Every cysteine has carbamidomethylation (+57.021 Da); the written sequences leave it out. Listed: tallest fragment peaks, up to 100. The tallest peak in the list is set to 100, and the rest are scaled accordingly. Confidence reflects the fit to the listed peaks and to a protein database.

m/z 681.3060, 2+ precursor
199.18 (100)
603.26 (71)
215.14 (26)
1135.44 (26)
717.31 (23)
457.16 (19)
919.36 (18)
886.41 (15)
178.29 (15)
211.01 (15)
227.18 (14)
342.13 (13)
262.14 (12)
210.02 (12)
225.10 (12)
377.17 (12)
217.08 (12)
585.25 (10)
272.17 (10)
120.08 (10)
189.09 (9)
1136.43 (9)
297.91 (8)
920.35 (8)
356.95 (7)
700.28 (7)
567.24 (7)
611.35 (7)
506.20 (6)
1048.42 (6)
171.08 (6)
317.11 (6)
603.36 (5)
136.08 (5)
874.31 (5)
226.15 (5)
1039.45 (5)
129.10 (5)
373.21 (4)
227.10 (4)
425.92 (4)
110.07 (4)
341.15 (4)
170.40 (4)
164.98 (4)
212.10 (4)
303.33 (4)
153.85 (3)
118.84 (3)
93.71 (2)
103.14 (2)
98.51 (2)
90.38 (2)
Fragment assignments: 129.10 [y1-H2O] | 189.09 [int. SE-CO] | 199.18 [a2] | 212.10 [int. NP] | 217.08 [int. SE] | 227.10 [int. PE] | 227.18 [b2] | 262.14 [y2] | 317.11 [int. SDN] | 341.15 [int. NPE] | 342.13 [int. PED] | 377.17 [y3] | 457.16 [int. PEDD] | 506.20 [y4] | 585.25 [y5-H2O] | 603.26 [y5] | 700.28 [y6-NH3] | 717.31 [y6] | 919.36 [y8] | 1048.42 [y9] | 1135.44 [y10]
Shortlist:
#1 LISESDNPEDDK (0.99)
Modified residues: none
Formula: C55H88N14O26
Theoretical neutral mass: 1360.5994 Da
Precursor mass error: -1.4 ppm
Intensity explained: 62%
Cleavages seen: 8 of 11
Protein: Semaphorin-3A (SEMA3A, Q14563)
Position in protein: 231-242
Organism: Homo sapiens
Measured neutral mass: 1360.597 Da
Termini: one end was not made by the enzyme

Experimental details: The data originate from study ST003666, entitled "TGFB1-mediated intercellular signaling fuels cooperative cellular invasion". The sample is from Homo sapiens. Recorded for this sample: material: conditioned medium; strain: leader subpopulation. The protein sample was treated with trypsin for digestion. Fragmentation by HCD; spectra measured on Thermo Orbitrap Fusion Lumos Tribrid.